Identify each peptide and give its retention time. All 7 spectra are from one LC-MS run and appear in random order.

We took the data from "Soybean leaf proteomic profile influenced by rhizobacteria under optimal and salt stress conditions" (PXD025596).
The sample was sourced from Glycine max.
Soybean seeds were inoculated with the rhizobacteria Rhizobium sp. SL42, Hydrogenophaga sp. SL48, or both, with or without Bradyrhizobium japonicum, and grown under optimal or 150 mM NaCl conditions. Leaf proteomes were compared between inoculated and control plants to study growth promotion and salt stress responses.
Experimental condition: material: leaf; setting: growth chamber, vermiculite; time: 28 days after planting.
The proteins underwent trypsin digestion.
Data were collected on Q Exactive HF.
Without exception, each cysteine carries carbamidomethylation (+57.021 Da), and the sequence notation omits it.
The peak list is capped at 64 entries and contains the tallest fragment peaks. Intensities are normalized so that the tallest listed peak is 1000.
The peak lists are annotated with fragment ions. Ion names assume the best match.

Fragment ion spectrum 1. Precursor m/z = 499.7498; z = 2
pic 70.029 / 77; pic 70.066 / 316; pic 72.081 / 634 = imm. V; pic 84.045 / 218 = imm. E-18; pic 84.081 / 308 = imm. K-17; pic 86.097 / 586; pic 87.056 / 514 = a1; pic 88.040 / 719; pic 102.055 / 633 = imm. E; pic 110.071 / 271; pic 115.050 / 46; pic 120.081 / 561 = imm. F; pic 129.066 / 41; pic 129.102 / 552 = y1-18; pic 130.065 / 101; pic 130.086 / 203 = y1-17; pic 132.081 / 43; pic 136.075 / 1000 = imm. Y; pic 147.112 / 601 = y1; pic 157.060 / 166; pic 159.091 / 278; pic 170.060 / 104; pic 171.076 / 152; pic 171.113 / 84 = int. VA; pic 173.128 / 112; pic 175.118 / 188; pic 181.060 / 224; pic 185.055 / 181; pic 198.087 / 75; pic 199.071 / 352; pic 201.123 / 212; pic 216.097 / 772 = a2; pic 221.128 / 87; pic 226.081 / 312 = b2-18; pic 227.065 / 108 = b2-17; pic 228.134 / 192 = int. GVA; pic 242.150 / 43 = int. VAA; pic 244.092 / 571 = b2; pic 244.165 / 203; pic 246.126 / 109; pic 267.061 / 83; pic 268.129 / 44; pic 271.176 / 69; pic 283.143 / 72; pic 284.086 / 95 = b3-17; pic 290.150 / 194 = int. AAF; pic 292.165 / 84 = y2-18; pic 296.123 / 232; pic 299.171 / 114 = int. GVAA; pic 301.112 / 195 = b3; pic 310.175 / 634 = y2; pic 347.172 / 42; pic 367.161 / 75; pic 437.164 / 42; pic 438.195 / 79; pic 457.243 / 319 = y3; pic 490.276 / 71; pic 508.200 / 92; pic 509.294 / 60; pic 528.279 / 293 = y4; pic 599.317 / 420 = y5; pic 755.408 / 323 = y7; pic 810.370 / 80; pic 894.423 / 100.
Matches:
- NEGVAAFYK (prob. 99%)
RT: 67.4 min

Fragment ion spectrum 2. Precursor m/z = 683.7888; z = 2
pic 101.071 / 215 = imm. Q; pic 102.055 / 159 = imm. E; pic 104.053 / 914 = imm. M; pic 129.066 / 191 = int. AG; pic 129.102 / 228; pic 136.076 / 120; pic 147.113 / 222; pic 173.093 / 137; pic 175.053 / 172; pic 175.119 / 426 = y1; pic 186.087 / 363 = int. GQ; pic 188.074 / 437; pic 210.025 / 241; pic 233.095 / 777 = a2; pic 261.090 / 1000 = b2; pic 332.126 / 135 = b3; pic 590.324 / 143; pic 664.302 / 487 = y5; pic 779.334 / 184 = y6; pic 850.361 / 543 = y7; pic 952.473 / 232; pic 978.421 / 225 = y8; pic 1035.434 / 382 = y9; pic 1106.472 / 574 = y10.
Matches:
- MEAGQADSECLR (prob. 99%)
RT: 50.2 min

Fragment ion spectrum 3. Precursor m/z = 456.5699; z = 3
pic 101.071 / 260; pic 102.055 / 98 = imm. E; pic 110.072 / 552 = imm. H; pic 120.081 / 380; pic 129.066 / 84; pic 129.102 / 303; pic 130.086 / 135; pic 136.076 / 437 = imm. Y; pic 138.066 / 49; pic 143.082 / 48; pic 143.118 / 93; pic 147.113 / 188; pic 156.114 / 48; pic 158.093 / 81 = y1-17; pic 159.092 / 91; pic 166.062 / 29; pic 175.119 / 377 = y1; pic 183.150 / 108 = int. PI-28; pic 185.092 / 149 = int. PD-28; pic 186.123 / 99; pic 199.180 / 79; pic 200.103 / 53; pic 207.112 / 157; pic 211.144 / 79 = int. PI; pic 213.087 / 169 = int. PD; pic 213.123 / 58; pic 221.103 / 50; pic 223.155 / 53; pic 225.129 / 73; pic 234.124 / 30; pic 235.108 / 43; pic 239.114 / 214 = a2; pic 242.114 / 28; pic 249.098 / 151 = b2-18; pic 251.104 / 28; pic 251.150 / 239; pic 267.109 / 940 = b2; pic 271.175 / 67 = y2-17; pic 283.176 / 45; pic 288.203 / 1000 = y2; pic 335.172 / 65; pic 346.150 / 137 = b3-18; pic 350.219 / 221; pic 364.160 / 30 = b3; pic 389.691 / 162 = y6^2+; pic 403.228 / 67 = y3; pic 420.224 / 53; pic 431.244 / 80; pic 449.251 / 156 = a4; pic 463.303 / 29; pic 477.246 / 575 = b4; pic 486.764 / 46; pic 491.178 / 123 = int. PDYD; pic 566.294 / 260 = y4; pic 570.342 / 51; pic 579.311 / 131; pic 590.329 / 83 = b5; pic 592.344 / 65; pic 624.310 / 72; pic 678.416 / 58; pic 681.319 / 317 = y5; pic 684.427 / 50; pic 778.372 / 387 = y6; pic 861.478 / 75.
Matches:
- HEPIIPDYDLR (prob. 99%)
RT: 83.0 min

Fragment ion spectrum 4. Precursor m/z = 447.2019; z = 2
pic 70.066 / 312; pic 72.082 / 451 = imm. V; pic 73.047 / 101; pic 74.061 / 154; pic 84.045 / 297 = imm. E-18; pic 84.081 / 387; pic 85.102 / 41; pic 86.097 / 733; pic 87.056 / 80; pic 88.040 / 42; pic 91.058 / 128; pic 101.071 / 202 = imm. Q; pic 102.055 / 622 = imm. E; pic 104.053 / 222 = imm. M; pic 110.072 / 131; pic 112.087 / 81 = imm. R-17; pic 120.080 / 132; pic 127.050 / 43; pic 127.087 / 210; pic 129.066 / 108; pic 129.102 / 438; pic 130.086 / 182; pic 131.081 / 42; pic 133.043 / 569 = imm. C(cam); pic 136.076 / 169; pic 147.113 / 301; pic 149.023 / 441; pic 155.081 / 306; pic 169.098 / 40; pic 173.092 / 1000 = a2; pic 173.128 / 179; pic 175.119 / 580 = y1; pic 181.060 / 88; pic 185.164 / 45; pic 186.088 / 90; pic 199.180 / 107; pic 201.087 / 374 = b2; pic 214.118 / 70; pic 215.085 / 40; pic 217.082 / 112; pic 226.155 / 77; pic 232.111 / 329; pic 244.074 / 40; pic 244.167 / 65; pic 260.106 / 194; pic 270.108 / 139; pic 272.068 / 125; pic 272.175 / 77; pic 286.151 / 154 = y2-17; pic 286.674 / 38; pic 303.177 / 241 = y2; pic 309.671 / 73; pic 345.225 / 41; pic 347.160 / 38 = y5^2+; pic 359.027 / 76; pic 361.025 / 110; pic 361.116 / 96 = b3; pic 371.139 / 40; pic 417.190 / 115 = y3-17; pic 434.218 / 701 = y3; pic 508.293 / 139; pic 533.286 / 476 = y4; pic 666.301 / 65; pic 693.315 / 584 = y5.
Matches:
- AECVMQR (prob. 99%)
RT: 37.7 min

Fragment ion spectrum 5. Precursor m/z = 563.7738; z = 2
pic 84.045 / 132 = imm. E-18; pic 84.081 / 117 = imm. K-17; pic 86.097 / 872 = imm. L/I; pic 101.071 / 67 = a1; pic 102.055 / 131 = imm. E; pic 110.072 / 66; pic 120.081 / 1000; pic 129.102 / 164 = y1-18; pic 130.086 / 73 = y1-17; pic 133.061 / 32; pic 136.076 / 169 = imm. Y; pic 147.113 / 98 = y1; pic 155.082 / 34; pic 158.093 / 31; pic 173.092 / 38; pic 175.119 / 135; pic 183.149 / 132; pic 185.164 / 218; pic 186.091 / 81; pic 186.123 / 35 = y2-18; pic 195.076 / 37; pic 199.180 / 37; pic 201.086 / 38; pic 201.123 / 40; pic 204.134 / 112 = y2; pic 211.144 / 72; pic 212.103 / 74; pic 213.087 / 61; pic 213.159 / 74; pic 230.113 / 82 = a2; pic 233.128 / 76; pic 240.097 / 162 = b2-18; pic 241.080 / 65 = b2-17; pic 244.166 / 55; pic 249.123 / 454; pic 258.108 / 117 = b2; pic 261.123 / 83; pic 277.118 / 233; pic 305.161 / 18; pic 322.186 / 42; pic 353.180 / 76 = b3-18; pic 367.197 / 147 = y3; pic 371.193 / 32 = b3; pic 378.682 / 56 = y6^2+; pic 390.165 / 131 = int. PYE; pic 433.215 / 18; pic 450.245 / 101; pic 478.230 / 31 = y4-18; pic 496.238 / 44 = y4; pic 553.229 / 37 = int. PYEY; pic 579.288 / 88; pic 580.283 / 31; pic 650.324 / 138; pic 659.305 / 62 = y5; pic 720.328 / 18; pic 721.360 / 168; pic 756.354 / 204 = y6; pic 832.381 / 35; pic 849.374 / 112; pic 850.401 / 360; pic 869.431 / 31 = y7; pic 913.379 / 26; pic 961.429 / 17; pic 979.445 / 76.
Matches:
- QEIPYEYGK (prob. 99%)
RT: 62.2 min

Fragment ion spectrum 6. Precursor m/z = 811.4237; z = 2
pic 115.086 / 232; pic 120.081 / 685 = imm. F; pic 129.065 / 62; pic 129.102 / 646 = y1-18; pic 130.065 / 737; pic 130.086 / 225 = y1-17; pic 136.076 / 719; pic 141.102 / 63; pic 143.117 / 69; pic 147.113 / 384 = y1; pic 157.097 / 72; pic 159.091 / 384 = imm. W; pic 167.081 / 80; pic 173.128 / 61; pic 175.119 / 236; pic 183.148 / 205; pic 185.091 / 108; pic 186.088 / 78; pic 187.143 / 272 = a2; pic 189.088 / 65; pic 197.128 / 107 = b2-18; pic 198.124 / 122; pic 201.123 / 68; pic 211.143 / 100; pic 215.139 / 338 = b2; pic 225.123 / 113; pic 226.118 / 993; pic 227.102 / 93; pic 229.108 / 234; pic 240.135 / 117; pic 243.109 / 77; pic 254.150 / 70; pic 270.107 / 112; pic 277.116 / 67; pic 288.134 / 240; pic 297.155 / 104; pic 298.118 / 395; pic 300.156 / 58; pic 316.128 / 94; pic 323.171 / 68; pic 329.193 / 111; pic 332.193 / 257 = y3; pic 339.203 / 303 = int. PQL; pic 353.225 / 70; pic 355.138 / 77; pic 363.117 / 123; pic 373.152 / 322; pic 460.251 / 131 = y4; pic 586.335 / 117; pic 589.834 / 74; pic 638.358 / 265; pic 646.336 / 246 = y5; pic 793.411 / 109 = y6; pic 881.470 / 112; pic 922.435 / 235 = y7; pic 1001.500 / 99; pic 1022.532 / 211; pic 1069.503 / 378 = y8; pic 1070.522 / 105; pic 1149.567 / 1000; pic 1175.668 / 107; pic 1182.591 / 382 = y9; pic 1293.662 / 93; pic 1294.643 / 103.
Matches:
- LTPQLFEFWQGQK (prob. 99%)
RT: 117.0 min

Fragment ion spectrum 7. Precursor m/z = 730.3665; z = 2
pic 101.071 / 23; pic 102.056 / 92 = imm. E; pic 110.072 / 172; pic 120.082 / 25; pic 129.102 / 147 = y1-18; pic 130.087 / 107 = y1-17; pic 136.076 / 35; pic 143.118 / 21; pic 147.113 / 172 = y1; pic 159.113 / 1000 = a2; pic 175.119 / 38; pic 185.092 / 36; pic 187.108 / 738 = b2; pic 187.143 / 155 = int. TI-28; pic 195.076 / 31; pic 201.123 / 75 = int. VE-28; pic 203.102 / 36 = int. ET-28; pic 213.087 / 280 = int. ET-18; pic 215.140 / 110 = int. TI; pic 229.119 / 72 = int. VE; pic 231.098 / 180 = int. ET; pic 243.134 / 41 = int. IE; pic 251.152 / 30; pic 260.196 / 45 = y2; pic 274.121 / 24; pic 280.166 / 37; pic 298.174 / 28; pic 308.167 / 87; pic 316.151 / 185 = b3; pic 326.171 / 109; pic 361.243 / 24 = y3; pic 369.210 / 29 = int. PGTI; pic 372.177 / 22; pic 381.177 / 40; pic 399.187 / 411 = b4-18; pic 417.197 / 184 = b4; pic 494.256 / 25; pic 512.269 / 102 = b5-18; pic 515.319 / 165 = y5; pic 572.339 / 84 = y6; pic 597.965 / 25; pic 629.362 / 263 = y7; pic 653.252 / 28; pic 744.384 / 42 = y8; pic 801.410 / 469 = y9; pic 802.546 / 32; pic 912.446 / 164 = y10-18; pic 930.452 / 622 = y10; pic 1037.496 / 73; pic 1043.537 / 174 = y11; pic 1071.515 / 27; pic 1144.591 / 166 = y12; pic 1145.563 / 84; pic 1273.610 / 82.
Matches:
- SVETIEGDGGPGTIK (prob. 99%)
RT: 64.3 min